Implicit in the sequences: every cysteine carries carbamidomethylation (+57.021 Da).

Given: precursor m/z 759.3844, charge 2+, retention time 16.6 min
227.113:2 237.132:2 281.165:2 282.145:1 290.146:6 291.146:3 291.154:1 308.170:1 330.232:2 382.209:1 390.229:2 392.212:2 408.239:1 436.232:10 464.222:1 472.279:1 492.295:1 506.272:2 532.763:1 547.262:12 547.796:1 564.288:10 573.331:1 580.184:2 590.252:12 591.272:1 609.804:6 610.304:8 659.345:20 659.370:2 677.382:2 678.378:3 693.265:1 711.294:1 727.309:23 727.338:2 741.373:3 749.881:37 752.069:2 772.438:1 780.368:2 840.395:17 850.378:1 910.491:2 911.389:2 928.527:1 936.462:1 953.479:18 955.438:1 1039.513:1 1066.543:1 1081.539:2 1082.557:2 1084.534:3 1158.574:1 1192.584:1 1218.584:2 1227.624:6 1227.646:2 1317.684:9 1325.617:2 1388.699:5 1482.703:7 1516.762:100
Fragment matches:
mz,ion
237.132,internal VH
281.165,b3-H2O
282.145,b3-NH3
290.146,y2
308.170,internal AVH
408.239,a4
436.232,b4
492.295,internal HQIL
532.763,y9-NH3²⁺
547.262,b5-NH3
547.796,b10-H2O²⁺
564.288,b5
590.252,y5
609.804,y10²⁺
610.304,y10²⁺+i
659.345,y11²⁺
659.370,b6-H2O
677.382,b6
727.309,y6
749.881,prec-H2O²⁺
772.438,b7-H2O
840.395,y7
910.491,b8-NH3
936.462,y8-NH3
953.479,y8
1081.539,y9
1218.584,y10
1227.624,b11
1325.617,b12-NH3
1388.699,y12
1516.762,prec
Possible identities:
#1 QAVHQILHGQDDR as its M+1 isotope | 90%
Theoretical neutral mass: 1515.7542 Da
Neutral mass: 1516.754 Da (M+1 peak)
Residues the ladder does not order: G9-D11, D12-R13

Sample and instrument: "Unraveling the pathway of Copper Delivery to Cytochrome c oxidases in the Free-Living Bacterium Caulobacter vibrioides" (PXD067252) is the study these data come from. Species sampled: Caulobacter vibrioides NA1000. Sample conditions: strain: NA1000; material: whole cells. Enzyme: trypsin. Data acquired on timsTOF Pro.